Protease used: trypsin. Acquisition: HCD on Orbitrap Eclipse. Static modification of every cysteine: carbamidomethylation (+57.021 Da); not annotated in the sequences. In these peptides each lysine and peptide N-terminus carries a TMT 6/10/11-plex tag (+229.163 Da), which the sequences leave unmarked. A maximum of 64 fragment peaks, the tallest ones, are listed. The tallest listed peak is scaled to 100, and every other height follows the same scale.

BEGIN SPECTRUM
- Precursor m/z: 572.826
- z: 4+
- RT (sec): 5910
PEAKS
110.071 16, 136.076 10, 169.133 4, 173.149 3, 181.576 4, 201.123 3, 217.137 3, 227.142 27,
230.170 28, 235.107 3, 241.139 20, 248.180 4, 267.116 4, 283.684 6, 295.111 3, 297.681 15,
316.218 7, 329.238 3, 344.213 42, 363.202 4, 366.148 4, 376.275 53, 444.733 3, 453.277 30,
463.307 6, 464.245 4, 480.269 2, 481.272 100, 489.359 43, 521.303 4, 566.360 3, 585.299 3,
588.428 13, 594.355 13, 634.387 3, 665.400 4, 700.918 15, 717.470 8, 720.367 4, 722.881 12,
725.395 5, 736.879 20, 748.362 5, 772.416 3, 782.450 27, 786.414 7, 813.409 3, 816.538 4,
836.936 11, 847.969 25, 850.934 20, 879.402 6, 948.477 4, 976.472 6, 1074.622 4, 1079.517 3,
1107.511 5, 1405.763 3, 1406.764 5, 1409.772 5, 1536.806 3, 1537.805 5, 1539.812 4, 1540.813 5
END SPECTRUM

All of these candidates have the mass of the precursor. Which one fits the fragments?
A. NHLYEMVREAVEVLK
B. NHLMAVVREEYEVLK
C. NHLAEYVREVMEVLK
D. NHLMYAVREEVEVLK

Answer: D, NHLMYAVREEVEVLK. The b and y ion matches total 14 for A, 15 for B, 13 for C and 21 for D.

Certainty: almost certain
Interpreted peaks:
b2: 481.272
y1: 376.275
y2: 489.359
b1: 344.213
a2: 453.277
whole tag: 230.170
y11^2: 782.450
y12^2: 847.969
b2^2: 241.139
b10^2: 736.879
b12^2: 850.934
imm H: 110.071
b3^2: 297.681
y10^2: 700.918
y3: 588.428
b3: 594.355
imm Y: 136.076
y4: 717.470
b11^2: 786.414
a1: 316.218
b4: 725.395
internal-MYA: 366.148
b2-NH3: 464.245
b4^2: 363.202
y5: 816.538
y9^2: 665.400
internal-MY-CO: 267.116
y7: 1074.622
b5^2: 444.733
internal-YA: 235.107
a3: 566.360
internal-MY: 295.111